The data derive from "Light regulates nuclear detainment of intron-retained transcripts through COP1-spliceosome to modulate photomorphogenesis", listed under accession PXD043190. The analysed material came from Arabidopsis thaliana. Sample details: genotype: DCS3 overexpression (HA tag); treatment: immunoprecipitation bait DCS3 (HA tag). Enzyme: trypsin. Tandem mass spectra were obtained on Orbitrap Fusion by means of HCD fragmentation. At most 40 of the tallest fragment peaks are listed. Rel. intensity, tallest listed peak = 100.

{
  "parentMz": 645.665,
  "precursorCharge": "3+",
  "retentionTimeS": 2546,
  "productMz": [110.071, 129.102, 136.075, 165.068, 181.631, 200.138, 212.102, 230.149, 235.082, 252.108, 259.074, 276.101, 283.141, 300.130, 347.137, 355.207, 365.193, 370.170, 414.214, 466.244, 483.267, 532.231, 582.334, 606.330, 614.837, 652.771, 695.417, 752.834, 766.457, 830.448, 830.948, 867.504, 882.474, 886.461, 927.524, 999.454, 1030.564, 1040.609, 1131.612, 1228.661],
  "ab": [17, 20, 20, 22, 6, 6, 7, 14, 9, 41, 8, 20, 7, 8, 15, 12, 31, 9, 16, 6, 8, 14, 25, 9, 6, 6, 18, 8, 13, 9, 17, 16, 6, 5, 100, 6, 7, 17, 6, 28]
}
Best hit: M[Oxidation]QAMTKPTYTAIVQHAK
Confidence in the match: 99%
Modified residues: oxidation on M1
Molecular formula: C84H139N23O25S2
Calculated mass: 1933.9754 Da
Matched intensity: 54%
Backbone bonds with an ion: 11 of 16
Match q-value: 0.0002
Labelled peaks:
365.193  int(VQH)
1228.661  y11
582.334  y5
129.102  y1-H2O
276.101  b2
136.075  imm Y
695.417  y6
830.948  y15++ iso1
110.071  imm H
867.504  y8
347.137  b3
766.457  y7
355.207  y3
830.448  y15++
606.330  y11-NH3++
259.074  b2-NH3
483.267  y4
1030.564  y9
212.102  b2-CH4SO
283.141  b3-CH4SO
466.244  y4-NH3
614.837  y11++
1131.612  y10
200.138  y2-H2O